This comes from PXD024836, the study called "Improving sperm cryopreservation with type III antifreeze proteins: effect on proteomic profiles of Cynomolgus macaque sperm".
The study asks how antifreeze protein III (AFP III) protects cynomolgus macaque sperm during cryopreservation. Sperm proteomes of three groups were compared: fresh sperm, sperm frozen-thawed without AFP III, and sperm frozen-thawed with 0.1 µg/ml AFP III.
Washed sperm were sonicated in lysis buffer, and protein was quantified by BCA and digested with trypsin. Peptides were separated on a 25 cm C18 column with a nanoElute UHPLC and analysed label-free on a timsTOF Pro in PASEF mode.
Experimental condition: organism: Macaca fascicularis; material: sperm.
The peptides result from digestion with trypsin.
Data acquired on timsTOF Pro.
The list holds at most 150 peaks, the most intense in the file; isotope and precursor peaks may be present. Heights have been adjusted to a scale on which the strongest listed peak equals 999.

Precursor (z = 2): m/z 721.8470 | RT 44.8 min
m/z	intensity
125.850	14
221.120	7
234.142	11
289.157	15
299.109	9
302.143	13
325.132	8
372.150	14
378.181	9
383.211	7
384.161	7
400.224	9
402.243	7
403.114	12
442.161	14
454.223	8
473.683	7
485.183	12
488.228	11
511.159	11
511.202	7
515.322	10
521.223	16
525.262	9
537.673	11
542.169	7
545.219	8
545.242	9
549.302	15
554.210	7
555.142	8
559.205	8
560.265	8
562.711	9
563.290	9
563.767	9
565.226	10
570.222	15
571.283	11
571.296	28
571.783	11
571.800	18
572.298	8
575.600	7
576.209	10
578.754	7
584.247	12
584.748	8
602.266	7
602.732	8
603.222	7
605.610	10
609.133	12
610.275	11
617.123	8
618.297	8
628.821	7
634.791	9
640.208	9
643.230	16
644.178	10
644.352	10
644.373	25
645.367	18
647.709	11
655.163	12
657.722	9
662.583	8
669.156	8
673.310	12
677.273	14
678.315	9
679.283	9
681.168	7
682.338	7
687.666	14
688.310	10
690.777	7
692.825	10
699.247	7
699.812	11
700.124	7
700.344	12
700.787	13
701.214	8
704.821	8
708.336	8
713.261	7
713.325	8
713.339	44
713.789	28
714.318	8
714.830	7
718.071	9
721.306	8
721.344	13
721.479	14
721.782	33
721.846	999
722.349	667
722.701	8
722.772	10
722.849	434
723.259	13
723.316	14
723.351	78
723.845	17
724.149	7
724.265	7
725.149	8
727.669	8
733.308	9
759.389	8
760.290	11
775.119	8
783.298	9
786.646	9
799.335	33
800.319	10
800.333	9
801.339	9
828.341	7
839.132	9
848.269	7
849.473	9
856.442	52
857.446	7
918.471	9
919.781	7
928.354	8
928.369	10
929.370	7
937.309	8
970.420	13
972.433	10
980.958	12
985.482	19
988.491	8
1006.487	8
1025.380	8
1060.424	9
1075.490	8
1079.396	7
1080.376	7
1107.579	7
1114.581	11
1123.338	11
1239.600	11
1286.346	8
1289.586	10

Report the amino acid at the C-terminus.
It is arginine (R).

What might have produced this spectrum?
{"WDREPDELNIR": "99%"}

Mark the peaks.
y3	402.243
y4	515.322
b8^2	521.223
b4-NH3	570.222
y9^2	571.296
y9^2 13C	571.800
y9^2 13C2	572.298
b10^2	634.791
y5	644.373
parent-NH3^2	713.339
parent^2	721.846
parent^2 13C	722.349
parent^2 13C2	722.849
parent^2 13C3	723.351
y6	759.389
b6	799.335
b6 13C	800.333
b6 13C2	801.339
y7	856.442
y7 13C	857.446
b7	928.369
b7 13C	929.370
y8	985.482
y10-NH3	1239.600

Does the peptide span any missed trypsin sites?
Total missed: 1 (after R3).

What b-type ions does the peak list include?
b6, b7, b8 and b10.

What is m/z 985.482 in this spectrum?
m/z 985.482 corresponds to y8, i.e. the last 8 residues (EPDELNIR), charge 1+.